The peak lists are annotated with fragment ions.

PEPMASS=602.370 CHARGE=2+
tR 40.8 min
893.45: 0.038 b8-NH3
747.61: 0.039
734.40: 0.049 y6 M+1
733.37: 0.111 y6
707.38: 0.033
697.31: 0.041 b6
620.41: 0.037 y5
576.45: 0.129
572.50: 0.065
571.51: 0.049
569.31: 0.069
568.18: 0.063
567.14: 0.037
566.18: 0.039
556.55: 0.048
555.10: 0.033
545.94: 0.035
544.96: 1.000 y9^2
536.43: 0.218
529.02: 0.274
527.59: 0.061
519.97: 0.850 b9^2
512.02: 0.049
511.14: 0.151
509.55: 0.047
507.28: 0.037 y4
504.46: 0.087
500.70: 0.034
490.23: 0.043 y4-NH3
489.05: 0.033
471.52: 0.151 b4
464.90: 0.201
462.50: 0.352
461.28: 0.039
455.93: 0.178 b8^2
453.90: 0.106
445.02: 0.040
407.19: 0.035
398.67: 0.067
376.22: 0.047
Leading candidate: DAKRLIGRKF - 0.99
Share of listed intensity explained: 51%
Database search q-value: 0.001
Protein: Probable heat shock protein ssa2 (ssa2, O59855)
Taxon: Schizosaccharomyces pombe
Observed mass: 1202.725 Da
Stretches of unproven order: A2-R4, G7-R8

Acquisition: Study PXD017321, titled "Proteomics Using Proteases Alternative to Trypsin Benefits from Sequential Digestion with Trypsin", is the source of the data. The sample derives from Schizosaccharomyces pombe OY26. The sample: strain: oy26; material: whole cell lysate; extract: in-gel digest with AspN. Digestion: Asp-N. Run on LTQ Orbitrap Elite, fragmented with CID. Fragment m/z values are accurate only to about 0.5.